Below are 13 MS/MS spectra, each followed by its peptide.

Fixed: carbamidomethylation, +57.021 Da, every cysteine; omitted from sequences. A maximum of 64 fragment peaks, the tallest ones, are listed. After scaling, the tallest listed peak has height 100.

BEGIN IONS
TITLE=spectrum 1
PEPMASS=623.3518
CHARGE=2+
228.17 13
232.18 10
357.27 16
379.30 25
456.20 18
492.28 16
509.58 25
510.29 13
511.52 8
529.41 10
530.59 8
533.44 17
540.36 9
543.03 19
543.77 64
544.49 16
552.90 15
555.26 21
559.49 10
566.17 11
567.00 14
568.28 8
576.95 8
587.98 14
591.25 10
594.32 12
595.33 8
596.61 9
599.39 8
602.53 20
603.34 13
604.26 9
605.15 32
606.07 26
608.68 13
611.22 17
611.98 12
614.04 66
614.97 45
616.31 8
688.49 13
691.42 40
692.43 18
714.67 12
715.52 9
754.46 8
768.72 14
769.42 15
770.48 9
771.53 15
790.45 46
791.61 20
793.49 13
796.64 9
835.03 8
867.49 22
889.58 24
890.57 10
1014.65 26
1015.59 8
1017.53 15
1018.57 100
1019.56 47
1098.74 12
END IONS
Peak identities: 232.18: y2; 379.30: y3; 492.28: y4; 691.42: y6; 790.45: y7; 889.58: y8; 1018.57: y9; 228.17: b2; 357.27: b3; 456.20: b4; 555.26: b5; 754.46: b7; 867.49: b8; 1014.65: b9; 614.04: precursor-H2O²⁺; 692.43: y6 13C; 791.61: y7 13C; 890.57: y8 13C; 1015.59: b9 13C; 1019.56: y9 13C
Peptide candidates:
- VQEVVAQIFGR [high]
Modifications: none
Theoretical neutral mass: 1244.6877 Da
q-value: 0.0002
Residues the ladder does not order: V1-Q2, A6-Q7, G10-R11

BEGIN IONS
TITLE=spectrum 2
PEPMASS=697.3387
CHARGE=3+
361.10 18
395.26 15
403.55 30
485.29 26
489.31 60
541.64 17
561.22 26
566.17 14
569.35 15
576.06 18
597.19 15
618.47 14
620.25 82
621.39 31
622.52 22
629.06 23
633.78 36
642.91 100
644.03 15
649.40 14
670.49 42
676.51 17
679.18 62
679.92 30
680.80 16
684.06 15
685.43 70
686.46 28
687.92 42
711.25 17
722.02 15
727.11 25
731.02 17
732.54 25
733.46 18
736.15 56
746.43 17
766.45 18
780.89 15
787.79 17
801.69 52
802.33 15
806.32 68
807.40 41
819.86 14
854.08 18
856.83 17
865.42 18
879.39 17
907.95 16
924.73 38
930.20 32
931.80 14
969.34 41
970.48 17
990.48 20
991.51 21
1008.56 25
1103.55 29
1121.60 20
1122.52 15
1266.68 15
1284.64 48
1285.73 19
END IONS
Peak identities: 361.10: y3; 489.31: y4; 620.25: y5; 806.32: y6; 969.34: y7; 485.29: y7²⁺; 541.64: y8²⁺; 924.73: y15²⁺; 1008.56: b9; 1121.60: b10; 561.22: b10²⁺; 1284.64: b11; 642.91: b11²⁺; 736.15: b12²⁺; 801.69: b13²⁺; 865.42: b14²⁺; 930.20: b15²⁺; 990.48: b9-H2O; 1103.55: b10-H2O; 633.78: b11-H2O²⁺; 621.39: y5 13C; 807.40: y6 13C; 970.48: y7 13C; 1122.52: b10 13C; 1285.73: b11 13C
Peptide candidates:
- EISDLHDVVLYWMQEGR [high]
Modifications: none
Theoretical neutral mass: 2088.9939 Da
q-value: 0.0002
Residues the ladder does not order: E1-I2, S3-V9, G16-R17

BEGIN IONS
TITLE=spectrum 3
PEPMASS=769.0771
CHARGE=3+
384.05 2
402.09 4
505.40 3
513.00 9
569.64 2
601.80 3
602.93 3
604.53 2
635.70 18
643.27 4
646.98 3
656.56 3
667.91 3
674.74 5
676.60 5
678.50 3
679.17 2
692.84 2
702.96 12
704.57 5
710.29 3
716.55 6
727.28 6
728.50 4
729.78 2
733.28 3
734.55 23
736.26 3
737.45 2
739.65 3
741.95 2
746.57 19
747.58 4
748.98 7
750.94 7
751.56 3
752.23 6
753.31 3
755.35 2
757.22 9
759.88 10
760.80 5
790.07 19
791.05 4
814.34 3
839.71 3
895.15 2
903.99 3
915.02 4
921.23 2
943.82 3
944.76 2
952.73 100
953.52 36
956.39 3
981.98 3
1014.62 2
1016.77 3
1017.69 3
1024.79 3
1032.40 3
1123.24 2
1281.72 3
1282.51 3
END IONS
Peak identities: 643.27: y7; 513.00: y11²⁺; 702.96: y15²⁺; 746.57: y16²⁺; 790.07: y17²⁺; 903.99: y19²⁺; 635.70: y20³⁺; 727.28: b7; 814.34: b8; 952.73: y20²⁺ or b20²⁺
Peptide candidates:
- ASNEPEVSSGPLLPGVKPSGAVGR [high]
Modifications: none
Theoretical neutral mass: 2304.2074 Da
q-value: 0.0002
Residues the ladder does not order: A1-E4, E6-V7, G10-L13, P14-K17, P18-R24

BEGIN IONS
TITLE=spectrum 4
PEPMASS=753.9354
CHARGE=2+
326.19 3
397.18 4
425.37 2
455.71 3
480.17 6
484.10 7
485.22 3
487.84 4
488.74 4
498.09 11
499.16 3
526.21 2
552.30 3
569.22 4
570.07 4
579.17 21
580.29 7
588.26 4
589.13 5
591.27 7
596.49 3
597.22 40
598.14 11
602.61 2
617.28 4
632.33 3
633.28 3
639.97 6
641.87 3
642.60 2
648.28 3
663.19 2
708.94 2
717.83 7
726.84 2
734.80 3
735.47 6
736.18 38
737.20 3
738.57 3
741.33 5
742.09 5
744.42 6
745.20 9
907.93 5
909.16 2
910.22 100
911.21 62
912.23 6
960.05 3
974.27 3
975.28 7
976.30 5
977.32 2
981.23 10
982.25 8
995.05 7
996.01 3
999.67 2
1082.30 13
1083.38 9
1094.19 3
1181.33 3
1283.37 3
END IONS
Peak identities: 617.28: y5; 910.22: y8; 981.23: y9; 1082.30: y10; 1181.33: y11; 326.19: b3; 526.21: b5; 597.22: b6; 579.17: b6-H2O; 397.18: a4; 498.09: a5; 569.22: a6; 580.29: b6-H2O 13C; 598.14: b6 13C; 911.21: y8 13C; 1083.38: y10 13C
Peptide candidates:
- VILVTAPPVNEQAR [fairly high]
Modifications: none
Theoretical neutral mass: 1505.8566 Da
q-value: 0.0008
Residues the ladder does not order: V1-L3, P7-V9, N10-R14

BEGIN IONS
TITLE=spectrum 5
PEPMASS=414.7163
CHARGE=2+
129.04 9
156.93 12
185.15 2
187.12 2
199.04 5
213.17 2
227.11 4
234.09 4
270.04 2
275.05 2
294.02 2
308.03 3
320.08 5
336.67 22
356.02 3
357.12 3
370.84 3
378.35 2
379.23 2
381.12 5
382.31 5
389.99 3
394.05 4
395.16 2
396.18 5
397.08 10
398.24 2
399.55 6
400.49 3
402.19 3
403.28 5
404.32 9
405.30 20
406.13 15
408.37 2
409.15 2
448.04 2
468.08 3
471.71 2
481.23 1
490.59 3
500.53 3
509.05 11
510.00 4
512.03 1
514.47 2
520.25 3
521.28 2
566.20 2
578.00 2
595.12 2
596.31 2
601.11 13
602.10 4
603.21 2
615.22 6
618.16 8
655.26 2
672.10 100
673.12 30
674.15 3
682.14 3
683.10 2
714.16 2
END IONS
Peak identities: 234.09: y2; 381.12: y3; 509.05: y4; 672.10: y5; 336.67: y5²⁺; 156.93: b2; 320.08: b3; 595.12: b5; 682.14: b6; 129.04: a2 or y1-H2O; 510.00: y4 13C; 673.12: y5 13C; 683.10: b6 13C
Peptide candidates:
- GVYQFSK [high]
Modifications: none
Theoretical neutral mass: 827.4178 Da
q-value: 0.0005
Residues the ladder does not order: G1-V2

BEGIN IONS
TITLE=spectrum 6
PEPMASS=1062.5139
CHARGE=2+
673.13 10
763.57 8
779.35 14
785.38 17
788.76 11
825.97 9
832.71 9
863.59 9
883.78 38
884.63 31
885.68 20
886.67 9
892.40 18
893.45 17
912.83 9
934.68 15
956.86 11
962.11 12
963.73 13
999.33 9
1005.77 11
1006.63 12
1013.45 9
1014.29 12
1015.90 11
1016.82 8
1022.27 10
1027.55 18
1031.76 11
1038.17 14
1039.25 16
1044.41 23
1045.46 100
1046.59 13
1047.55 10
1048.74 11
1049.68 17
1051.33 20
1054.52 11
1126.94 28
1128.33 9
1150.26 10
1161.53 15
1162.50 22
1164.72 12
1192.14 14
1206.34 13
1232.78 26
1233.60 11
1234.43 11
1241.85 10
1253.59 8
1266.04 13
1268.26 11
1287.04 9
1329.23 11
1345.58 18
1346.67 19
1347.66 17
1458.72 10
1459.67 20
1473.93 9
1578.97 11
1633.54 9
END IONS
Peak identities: 1161.53: y10; 1345.58: y12; 1458.72: y13; 883.78: y16²⁺; 779.35: b7; 892.40: b8; 1346.67: y12 13C
Peptide candidates:
- ENDPPIILANINADEESNR [fairly high]
Modifications: none
Theoretical neutral mass: 2123.0131 Da
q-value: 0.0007
Residues the ladder does not order: E1-D3, P4-I6, N10-R19

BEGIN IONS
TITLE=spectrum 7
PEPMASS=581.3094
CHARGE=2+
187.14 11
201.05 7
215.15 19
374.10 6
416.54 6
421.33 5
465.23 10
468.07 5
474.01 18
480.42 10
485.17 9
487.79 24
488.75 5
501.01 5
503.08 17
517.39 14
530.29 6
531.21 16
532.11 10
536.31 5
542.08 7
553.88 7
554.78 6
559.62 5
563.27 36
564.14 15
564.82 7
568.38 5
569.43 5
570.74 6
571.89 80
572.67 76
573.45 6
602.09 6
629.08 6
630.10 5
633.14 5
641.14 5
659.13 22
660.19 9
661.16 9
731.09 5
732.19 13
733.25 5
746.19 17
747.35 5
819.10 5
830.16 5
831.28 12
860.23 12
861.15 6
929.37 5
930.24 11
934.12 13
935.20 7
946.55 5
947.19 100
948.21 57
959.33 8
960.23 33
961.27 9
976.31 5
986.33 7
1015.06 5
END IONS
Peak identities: 374.10: y3; 602.09: y5; 746.19: y7; 860.23: y8; 947.19: y9; 474.01: y9²⁺; 215.15: b2; 929.37: y9-H2O; 930.24: y9-NH3; 465.23: y9-H2O²⁺; 542.08: b6-H2O; 485.17: y4-H2O or b5-H2O; 503.08: y4 or b5; 659.13: b7 or y6; 571.89: precursor-H2O²⁺; 747.35: y7 13C; 861.15: y8 13C; 948.21: y9 13C
Peptide candidates:
- TLSNSGVENIK [high]
Modifications: none
Theoretical neutral mass: 1160.6037 Da
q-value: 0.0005
Residues the ladder does not order: T1-L2, S5-G6, V7-E8, N9-K11

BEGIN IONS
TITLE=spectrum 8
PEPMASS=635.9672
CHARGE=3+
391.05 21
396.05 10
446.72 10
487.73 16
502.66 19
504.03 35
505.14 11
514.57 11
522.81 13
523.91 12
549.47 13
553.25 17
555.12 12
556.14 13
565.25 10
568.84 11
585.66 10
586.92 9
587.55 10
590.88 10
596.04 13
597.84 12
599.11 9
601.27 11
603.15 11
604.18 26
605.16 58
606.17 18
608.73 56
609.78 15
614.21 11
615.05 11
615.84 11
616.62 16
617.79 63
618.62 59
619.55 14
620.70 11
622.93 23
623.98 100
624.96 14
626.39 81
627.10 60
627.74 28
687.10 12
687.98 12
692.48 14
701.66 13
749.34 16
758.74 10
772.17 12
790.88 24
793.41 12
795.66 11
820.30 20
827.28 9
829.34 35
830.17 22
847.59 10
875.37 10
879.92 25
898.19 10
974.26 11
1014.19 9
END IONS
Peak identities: 391.05: y3; 504.03: y4; 605.16: y5; 446.72: y7²⁺; 829.34: y13²⁺; 879.92: y14²⁺; 1014.19: b8; 701.66: b11²⁺; 505.14: y4 13C; 606.17: y5 13C
Peptide candidates:
- FTDTYKEETWTITDR [high]
Modifications: none
Theoretical neutral mass: 1904.8792 Da
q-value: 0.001
Residues the ladder does not order: D3-E8, T9-W10, T13-R15

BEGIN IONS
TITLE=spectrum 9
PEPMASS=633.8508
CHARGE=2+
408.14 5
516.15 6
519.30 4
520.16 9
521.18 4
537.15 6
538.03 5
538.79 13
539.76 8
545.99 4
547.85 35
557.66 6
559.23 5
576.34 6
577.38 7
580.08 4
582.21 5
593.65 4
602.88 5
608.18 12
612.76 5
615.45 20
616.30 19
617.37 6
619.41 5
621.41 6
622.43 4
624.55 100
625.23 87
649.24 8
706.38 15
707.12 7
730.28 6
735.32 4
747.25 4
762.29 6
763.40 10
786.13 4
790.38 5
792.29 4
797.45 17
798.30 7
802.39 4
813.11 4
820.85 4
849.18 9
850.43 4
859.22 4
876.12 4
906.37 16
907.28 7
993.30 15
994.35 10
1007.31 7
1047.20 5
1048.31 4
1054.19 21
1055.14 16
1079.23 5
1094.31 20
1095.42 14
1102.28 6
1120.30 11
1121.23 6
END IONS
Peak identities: 520.16: y4; 649.24: y5; 762.29: y6; 849.18: y7; 906.37: y8; 993.30: y9; 1094.31: y10; 547.85: y10²⁺; 747.25: b8; 1007.31: b10; 1120.30: b11; 538.79: y10-H2O²⁺; 876.12: b9-H2O; 1102.28: b11-H2O; 624.55: precursor-H2O²⁺; 521.18: y4 13C; 907.28: y8 13C; 994.35: y9 13C; 1095.42: y10 13C; 1121.23: b11 13C
Peptide candidates:
- TATSGSLEFLIK [high]
Modifications: none
Theoretical neutral mass: 1265.6867 Da
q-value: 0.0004
Residues the ladder does not order: T1-A2, F9-L10

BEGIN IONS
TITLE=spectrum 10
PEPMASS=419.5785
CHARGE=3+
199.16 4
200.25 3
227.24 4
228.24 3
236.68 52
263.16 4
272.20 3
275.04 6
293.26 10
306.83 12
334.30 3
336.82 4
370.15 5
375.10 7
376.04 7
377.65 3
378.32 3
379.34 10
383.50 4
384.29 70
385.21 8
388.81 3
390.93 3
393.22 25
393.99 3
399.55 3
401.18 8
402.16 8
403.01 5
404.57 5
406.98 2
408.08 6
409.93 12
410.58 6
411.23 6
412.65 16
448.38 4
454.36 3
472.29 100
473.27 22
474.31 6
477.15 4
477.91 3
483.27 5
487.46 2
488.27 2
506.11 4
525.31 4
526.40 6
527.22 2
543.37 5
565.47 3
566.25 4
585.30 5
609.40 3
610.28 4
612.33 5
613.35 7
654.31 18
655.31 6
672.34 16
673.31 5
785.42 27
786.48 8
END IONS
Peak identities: 472.29: y4; 654.31: b6-H2O; 236.68: b4²⁺ or y4²⁺; 293.26: b5²⁺ or y5²⁺; 384.29: b7-H2O²⁺ or y7-H2O²⁺; 393.22: b7²⁺ or y7²⁺; 672.34: y6 or b6; 785.42: b7 or y7; 473.27: y4 13C
Peptide candidates:
- KDLDLSLPSIR [high]
Modifications: none
Theoretical neutral mass: 1255.7136 Da
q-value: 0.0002
Residues the ladder does not order: K1-L7, P8-R11

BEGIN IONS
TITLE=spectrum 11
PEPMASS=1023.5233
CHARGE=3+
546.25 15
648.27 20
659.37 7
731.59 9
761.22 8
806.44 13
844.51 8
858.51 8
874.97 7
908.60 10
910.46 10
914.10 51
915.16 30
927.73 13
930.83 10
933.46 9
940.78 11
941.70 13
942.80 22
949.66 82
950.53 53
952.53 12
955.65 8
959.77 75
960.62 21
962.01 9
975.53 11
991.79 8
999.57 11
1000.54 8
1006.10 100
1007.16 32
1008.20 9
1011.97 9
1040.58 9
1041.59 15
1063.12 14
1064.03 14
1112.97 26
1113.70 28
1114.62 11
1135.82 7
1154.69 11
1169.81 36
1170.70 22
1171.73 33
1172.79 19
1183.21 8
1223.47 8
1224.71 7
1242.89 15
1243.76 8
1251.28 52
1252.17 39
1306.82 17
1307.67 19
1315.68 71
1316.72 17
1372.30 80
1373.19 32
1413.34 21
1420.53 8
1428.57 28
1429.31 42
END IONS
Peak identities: 648.27: y6; 933.46: y9; 914.10: y17²⁺; 949.66: y18²⁺; 1006.10: y19²⁺; 1112.97: y21²⁺; 1169.81: y22²⁺; 1251.28: y23²⁺; 1428.57: y26²⁺; 731.59: b6; 844.51: b7; 1171.73: b10; 1242.89: b11; 858.51: y8-H2O; 1040.58: b9-H2O; 1041.59: b9-NH3; 1154.69: b10-NH3; 1172.79: b10 13C; 1243.76: b11 13C
Peptide candidates:
- NVLIQYLTILAPIESHNTDGIDPDSSSR [fairly high]
Modifications: none
Theoretical neutral mass: 3067.5462 Da
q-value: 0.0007
Residues the ladder does not order: N1-V2, L3-Q5, T8-I9, P12-D19, G20-D22, P23-R28

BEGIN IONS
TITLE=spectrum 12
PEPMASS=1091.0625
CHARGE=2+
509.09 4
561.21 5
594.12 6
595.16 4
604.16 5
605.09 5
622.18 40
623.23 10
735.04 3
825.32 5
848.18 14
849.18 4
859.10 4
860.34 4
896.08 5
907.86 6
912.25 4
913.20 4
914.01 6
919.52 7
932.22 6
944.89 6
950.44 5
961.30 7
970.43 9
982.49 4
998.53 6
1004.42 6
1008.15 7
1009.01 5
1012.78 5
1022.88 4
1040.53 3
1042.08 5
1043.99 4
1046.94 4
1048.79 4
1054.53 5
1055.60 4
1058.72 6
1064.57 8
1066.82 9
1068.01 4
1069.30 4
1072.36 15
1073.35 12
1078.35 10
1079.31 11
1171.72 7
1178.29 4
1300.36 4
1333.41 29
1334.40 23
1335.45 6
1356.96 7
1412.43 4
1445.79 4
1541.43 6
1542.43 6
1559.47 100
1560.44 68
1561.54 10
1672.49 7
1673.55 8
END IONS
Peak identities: 561.21: y5; 825.32: y7; 1078.35: y10; 1333.41: y13; 1559.47: y15; 970.43: y18²⁺; 998.53: y19²⁺; 509.09: b5; 622.18: b6; 848.18: b8; 604.16: b6-H2O; 594.12: a6; 623.23: b6 13C; 849.18: b8 13C; 1334.40: y13 13C; 1560.44: y15 13C
Peptide candidates:
- GQGHEIPEPGTPGVTYSTLLK [fairly high]
Modifications: none
Theoretical neutral mass: 2180.1113 Da
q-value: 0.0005
Residues the ladder does not order: G1-Q2, H4-E5, P7-E8, P9-T11, P12-V14, T15-Y16, S17-K21

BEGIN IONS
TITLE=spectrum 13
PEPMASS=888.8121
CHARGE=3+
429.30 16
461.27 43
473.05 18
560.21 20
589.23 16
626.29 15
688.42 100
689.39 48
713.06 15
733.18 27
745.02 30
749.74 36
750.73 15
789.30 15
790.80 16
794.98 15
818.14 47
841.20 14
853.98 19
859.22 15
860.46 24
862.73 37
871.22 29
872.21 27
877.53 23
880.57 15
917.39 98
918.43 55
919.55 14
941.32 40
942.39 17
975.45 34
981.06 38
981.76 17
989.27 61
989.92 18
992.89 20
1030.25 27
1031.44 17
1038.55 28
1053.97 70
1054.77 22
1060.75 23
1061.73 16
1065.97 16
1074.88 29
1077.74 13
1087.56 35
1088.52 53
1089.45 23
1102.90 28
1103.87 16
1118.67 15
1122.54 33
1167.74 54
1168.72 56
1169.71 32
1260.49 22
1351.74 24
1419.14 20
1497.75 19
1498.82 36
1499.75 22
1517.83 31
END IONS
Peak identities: 461.27: y4; 560.21: y5; 860.46: y7; 917.39: y8; 1087.56: y10; 1497.75: y14; 749.74: y14²⁺; 862.73: y16²⁺; 989.27: y19²⁺; 1038.55: y20²⁺; 589.23: b5; 688.42: b6; 1167.74: b11; 733.18: b14²⁺; 818.14: b16²⁺; 1102.90: b21²⁺; 689.39: b6 13C; 918.43: y8 13C
Peptide candidates:
- WAM(ox)LAVPGVLIPEALGLGNWVDAQK [fairly high]
Modifications: oxidation on M3
Theoretical neutral mass: 2663.4145 Da
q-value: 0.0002
Residues the ladder does not order: W1-A5, P7-V9, P12-A14, N19-W20, D22-K25

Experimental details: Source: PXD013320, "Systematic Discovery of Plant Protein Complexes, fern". Sample source (organism): Ceratopteris richardii. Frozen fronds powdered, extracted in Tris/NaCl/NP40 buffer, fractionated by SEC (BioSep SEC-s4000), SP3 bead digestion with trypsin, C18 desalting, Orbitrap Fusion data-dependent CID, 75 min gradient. The digestion used trypsin. Tandem mass spectra were obtained on Orbitrap Fusion. The fragment scans are low resolution (about ±0.5 m/z).